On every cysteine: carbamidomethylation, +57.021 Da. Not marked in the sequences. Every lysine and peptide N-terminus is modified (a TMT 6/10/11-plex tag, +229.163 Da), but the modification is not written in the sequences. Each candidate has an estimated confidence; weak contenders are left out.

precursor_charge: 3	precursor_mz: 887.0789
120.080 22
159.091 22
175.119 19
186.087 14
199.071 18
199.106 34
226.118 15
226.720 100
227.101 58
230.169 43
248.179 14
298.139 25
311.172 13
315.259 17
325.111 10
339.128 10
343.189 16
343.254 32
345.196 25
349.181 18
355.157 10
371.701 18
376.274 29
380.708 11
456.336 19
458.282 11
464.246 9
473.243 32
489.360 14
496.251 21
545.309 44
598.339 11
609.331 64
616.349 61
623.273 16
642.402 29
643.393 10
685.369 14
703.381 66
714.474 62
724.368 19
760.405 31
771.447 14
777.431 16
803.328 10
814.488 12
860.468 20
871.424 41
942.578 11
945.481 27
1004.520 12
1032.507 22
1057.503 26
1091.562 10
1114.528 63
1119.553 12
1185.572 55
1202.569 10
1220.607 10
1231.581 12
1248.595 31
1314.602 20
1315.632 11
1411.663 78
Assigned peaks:
* 175.12 = y1 +R
* 349.18 = y3 +SS
* 496.25 = y4 +F
* 609.33 = y5 +L
* 724.37 = y6 +D
* 871.42 = y7 +F
* 1057.50 = y8 +W
* 1114.53 = y9 +G
* 1185.57 = y10 +A
* 1314.60 = y11 +E
* 1411.66 = y12 +P
* 345.20 = b1 +D
* 458.28 = b2 +L
* 545.31 = b3 +S
* 616.35 = b4 +A
* 703.38 = b5 +S
* 760.41 = b6 +G
* 945.48 = b8 +QG
* 1032.51 = b9 +S
* 1119.55 = b10 +S
* 1248.60 = b11 +E
* 598.34 = b4-H2O
* 685.37 = b5-H2O
* 1231.58 = b11-NH3
* 1004.52 = a9
* 1091.56 = a10
* 1220.61 = a11
* 186.09 = internal GQ
* 199.11 = internal EP-CO
* 227.10 = internal EP
* 298.14 = internal PEA
* 355.16 = internal PEAG
* 120.08 = imm(F)
* 159.09 = imm(W)
* 230.17 = intact tag
Leading candidate: DLSASGQGSSEPEAGWFDLFSSR 0.90
Precursor mass error: -9.5 ppm; Measured neutral mass: 2658.215 Da; Stretches of unproven order: Q7-G8

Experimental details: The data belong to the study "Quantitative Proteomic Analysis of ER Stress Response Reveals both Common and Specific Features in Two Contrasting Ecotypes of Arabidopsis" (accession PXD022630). The origin of the sample is Arabidopsis thaliana. Experimental condition: material: whole seedlings. Proteins were subjected to digestion with trypsin. Which instrument and fragmentation? Q Exactive and HCD.